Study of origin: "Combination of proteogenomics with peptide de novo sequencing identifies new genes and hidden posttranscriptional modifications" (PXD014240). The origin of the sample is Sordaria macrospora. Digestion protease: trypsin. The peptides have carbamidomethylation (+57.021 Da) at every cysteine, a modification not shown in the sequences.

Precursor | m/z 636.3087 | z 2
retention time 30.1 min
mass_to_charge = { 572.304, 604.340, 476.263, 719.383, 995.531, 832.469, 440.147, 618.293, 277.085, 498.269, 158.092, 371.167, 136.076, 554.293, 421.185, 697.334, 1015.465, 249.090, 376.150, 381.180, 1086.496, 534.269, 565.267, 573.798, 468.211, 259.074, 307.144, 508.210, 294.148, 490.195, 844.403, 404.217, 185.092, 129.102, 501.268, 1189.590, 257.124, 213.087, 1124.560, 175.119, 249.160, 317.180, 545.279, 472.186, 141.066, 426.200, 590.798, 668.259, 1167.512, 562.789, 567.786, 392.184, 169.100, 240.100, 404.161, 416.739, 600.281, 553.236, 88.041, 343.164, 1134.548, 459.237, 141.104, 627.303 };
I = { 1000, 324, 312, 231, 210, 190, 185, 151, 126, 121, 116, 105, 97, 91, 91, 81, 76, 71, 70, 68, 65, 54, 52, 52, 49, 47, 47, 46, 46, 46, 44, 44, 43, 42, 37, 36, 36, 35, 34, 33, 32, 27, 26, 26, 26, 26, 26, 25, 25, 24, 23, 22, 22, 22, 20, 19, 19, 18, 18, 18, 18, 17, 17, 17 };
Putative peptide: M[Oxidation]EYLDKPGFR 0.99
Mods: oxidation on M1; Molecular formula: C57H86N14O17S; Calculated mass: 1270.6016 Da; Precursor mass error: +1.0 ppm; Share of listed intensity explained: 40%; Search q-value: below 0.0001; Protein: Nucleosome assembly protein (SMACR_04506, A0A8S9A309); Position in protein: 313-322; Species: Sordaria macrospora; Measured neutral mass: 1270.603 Da; Residues the ladder does not order: P7-F9
Peak labels: 88.041 = D immonium | 136.076 = Y immonium | 158.092 = y(1)-NH3 | 175.119 = y(1) | 213.087 = b(2)-CH4SO | 249.090 = a(2) | 259.074 = b(2)-H2O | 277.085 = b(2) | 376.150 = b(3)-CH4SO | 392.184 = int(YLD) | 416.739 = y(7)++ | 440.147 = b(3) | 459.237 = y(4)-NH3 | 476.263 = y(4) | 498.269 = y(8)++ | 553.236 = b(4) | 562.789 = y(9)++ | 627.303 = prec-H2O++ | 668.259 = b(5) | 719.383 = y(6) | 832.469 = y(7) | 995.531 = y(8) | 1124.560 = y(9)
Another precursor seems to contribute: NAAGNFYINCK/2 at m/z 636.29, with 257.124 = b(3) | 307.144 = y(2) | 421.185 = y(3) | 534.269 = y(4) | 697.334 = y(5) | 844.403 = y(6) | 1015.465 = y(8) | 1086.496 = y(9)